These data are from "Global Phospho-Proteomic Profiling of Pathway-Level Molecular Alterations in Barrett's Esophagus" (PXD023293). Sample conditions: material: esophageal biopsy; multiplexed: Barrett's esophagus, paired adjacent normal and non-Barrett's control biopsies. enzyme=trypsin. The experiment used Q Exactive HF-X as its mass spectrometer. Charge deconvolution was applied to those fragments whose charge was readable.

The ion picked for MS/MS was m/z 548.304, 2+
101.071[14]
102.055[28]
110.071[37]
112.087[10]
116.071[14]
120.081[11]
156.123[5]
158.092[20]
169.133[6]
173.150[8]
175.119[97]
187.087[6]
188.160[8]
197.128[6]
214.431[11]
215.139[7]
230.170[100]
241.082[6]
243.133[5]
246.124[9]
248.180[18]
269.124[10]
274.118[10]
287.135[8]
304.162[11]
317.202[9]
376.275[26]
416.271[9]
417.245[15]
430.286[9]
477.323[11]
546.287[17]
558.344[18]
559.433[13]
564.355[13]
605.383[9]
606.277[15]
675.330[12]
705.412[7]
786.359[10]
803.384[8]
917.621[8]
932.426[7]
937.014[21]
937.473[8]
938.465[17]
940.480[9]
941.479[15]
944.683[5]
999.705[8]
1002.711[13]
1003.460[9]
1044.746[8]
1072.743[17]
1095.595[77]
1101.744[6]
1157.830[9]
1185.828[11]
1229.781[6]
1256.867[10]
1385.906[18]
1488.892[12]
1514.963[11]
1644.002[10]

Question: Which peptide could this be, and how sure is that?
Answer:
  [TMT6plex]-SIQFSER [high]

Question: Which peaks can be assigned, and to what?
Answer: 175.119: y1 | 304.162: y2 | 317.202: b1 | 430.286: b2 | 558.344: b3 | 705.412: b4 | 158.092: y1-17 | 287.135: y2-17 | 1095.595: p | 101.071: imm Q | 102.055: imm E | 112.087: imm R-17 | 120.081: imm F | 230.170: cleaved tag

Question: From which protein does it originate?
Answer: Brain-specific serine protease 4 (PRSS22, Q9GZN4), residues 150 to 156.

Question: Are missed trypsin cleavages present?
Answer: There are none.

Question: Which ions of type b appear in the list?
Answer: b1, b2, b3 and b4.